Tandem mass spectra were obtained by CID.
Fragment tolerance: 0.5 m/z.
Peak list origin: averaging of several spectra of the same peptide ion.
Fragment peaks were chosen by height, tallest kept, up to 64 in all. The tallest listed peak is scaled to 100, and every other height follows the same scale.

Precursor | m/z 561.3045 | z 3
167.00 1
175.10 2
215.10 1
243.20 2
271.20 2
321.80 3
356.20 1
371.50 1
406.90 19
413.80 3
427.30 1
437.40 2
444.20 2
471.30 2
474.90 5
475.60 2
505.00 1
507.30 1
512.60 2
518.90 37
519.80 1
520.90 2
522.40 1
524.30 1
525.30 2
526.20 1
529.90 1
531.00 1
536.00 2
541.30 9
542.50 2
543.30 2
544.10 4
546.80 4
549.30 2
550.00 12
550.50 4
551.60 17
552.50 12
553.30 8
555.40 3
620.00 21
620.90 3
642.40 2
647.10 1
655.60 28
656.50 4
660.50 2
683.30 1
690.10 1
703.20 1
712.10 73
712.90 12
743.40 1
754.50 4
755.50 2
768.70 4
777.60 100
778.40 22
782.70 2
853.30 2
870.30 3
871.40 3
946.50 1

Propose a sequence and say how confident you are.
{"KMLAHC(cam)EAVTPIRR": 0.99}

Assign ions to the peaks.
[(271.20, "y4(2+)"), (321.80, "y5(2+)"), (406.90, "y7(2+)"), (518.90, "y13(3+)"), (520.90, "b9(2+)"), (541.30, "y4"), (551.60, "y9(2+)"), (555.40, "p-18(3+)"), (620.00, "y10(2+) or b11(2+)"), (642.40, "y5"), (655.60, "y11(2+)"), (712.10, "y12(2+)"), (754.50, "b13(2+)"), (777.60, "y13(2+)"), (870.30, "b7")]

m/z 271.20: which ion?
That's y4(2+) at m/z 271.20, in other words the last 4 residues (PIRR), charge 2+.

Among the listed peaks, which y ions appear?
y4, y5, y7, y9, y11, y12 and y13.